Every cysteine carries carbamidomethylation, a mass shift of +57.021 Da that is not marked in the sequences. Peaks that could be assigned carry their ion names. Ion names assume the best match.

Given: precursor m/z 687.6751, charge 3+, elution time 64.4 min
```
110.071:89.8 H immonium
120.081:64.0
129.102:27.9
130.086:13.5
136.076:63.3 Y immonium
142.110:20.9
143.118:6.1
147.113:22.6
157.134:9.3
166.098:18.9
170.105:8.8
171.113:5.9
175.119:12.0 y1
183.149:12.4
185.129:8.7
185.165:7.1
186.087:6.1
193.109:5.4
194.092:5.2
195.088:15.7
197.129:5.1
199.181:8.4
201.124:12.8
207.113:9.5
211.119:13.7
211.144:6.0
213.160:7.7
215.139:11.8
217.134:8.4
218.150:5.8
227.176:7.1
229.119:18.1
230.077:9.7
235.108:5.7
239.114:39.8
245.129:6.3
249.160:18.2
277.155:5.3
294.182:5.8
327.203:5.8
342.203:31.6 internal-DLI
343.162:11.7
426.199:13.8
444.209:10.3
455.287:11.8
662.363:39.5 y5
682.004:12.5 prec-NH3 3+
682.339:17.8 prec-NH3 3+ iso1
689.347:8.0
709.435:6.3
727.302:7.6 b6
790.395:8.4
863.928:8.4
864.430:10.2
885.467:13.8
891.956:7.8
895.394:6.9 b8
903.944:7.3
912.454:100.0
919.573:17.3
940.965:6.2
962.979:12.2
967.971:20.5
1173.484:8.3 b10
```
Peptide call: AHPYEEPAYDLIPLYNR (confidence 0.90)
Molecular formula: C96H137N23O28; Theoretical neutral mass: 2060.0003 Da; Intensity explained: 28%; Observed mass: 2060.003 Da; Residues the ladder does not order: A1-E6, P7-A8, Y9-D10, P13-N16

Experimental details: For digestion, trypsin was used. Instrument and fragmentation method: Orbitrap Exploris 480, HCD.